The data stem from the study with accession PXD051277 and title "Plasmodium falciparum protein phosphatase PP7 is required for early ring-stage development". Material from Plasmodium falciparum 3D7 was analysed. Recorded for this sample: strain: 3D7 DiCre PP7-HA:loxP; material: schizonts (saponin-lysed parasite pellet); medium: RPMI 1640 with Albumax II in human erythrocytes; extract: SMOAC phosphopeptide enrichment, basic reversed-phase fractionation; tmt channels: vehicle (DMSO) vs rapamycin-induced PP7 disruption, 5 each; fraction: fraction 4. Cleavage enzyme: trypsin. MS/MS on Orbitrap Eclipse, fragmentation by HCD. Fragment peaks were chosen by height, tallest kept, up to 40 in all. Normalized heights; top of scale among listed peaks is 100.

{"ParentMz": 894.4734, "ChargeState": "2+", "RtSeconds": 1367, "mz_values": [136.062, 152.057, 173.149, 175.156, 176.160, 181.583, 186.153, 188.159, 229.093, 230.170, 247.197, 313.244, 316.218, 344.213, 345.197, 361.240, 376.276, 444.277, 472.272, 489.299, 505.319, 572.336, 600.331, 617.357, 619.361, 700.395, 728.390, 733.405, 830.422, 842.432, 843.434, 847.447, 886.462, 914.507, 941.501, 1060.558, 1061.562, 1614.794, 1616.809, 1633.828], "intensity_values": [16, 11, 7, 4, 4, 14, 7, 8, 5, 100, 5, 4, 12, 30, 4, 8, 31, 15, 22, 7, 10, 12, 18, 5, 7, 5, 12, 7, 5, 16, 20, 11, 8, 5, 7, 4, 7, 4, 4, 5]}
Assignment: [+229.1629]-NQQQNVNNNEK[+229.1629] - 99%
Modifications: a TMT 6/10/11-plex tag on the N-terminus and a TMT 6/10/11-plex tag on K11
Molecular formula: C67[13C]8H124N22[15N]2O26
Theoretical neutral mass: 1786.9328 Da
Error: -0.3 ppm
Backbone bonds with an ion: 10 of 10
Protein: GPI-anchored micronemal antigen (PF3D7_0828800, Q8IBB9)
Location: 367-377
Precursor neutral mass: 1786.932 Da
Fragment matches:
internal-NN	229.093
tag ion	230.170
a1+	316.218
b1+	344.213
y1+	376.276
a2+	444.277
b2+	472.272
y2+	505.319
a3+	572.336
b3+	600.331
y3+	619.361
a4+	700.395
b4+	728.390
y4+	733.405
y5-NH3+	830.422
b5+	842.432
y5+	847.447
b6+	941.501
y7+	1060.558